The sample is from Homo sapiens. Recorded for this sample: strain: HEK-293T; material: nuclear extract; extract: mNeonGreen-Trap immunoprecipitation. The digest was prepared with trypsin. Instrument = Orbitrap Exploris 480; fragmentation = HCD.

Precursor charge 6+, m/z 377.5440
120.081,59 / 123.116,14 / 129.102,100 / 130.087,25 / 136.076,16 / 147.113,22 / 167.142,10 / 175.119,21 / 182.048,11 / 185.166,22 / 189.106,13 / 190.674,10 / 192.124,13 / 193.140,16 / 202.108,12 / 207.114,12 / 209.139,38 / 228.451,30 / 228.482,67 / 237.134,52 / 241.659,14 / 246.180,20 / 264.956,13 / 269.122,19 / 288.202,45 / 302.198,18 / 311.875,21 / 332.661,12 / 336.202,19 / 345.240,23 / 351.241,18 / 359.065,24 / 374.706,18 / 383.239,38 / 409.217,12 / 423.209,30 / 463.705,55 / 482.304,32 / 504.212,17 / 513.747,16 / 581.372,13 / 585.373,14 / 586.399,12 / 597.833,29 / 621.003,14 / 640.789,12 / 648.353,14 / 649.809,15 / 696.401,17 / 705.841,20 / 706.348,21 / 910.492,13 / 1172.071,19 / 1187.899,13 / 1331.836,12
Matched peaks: 129.10 y1-H2O | 120.08 imm F | 383.24 y3 | 482.30 y4 | 423.21 int ERH | 130.09 y1-NH3 | 147.11 y1 | 246.18 y2 | 336.20 int VVH | 374.71 precursor-NH3^6 | 696.40 y6 | 241.66 y4++ | 581.37 y5 | 192.12 y3++
First choice: IGVITNRERHPGSFDVVHVK (0.90)
Modifications: none; Calculated monoisotopic mass: 2259.2236 Da; Precursor mass error: -1.5 ppm; Share of listed intensity explained: 33%; Cleavages seen: 6 of 19; Source protein: Small ribosomal subunit protein eS4, X isoform (RPS4X, P62701); Protein positions: 192-211; Order taken from the database: I1-F14